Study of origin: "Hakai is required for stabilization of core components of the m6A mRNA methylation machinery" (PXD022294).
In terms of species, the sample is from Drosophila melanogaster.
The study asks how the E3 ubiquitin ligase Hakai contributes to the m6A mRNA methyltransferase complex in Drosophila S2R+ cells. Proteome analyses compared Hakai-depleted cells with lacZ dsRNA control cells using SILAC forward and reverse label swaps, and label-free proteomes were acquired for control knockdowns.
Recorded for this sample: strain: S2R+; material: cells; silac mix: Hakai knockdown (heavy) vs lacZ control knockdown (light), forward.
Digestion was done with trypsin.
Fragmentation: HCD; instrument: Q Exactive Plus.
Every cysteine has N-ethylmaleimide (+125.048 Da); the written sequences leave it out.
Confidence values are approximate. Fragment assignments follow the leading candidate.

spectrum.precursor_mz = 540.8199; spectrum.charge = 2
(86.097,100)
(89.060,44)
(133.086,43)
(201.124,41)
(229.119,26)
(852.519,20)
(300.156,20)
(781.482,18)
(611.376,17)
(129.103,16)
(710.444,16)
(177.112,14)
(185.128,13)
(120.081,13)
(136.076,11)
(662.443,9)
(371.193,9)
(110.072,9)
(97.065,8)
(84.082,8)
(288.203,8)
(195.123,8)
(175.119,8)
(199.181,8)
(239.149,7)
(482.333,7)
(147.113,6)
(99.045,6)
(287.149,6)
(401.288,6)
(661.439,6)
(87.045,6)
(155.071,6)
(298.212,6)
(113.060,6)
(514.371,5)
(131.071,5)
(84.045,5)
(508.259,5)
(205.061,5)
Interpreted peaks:
mz,ion
86.10,immonium L/I
201.12,a2
229.12,b2
852.52,y8
300.16,b3
781.48,y7
611.38,y5
710.44,y6
185.13,y1
371.19,b4
482.33,y4
298.21,y2
84.05,immonium E-18
Proposed peptide: DLAAVEALIR[+10.0083]
Chance of being right: 99%
Modifications: a heavy SILAC label on R10
Molecular formula: C41[13C]6H83N9[15N]4O15
Calculated monoisotopic mass: 1079.6214 Da
Precursor error: +3.5 ppm
Share of listed intensity explained: 51%
Cleavages seen: 7 of 9
From protein: Karst, isoform E (kst, A8JNJ6)
Location: 2542-2551
Neutral mass: 1079.625 Da